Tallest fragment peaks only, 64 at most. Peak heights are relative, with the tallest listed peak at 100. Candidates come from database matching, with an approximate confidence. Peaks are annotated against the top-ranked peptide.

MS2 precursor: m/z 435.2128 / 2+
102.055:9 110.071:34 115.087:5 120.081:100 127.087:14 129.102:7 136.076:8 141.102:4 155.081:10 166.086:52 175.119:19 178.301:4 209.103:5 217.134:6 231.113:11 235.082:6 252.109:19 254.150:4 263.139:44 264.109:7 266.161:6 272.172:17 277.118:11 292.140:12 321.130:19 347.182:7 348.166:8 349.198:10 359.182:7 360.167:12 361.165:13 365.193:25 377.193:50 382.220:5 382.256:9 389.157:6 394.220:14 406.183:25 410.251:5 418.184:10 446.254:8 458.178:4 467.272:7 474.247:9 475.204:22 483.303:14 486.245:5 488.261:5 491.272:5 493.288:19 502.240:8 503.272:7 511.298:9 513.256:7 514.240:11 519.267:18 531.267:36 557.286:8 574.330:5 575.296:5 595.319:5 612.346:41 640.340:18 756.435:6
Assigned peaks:
mz,ion
102.055,immonium E
120.081,immonium F
166.086,y1
277.118,y2-H2O
361.165,b3
410.251,b4-CH4SO
446.254,a4
474.247,b4
511.298,b5-CH4SO
557.286,b5-H2O
575.296,b5
640.340,b6-CH4SO
Candidates, best first: {"RM(ox)GLTEF": "65%", "anything else": "35%"}

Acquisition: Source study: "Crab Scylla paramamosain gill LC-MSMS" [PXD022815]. The analysed material came from Scylla paramamosain. Label-free proteomics of mud crab gills to study responses to low (5 ppt) and high (33 ppt) salinity compared with 25 ppt control, after 6 hours and 10 days of exposure. Three individuals per group were sampled. Digestion was done with trypsin. Instrument used: Orbitrap Fusion Lumos. Fragmentation used: HCD.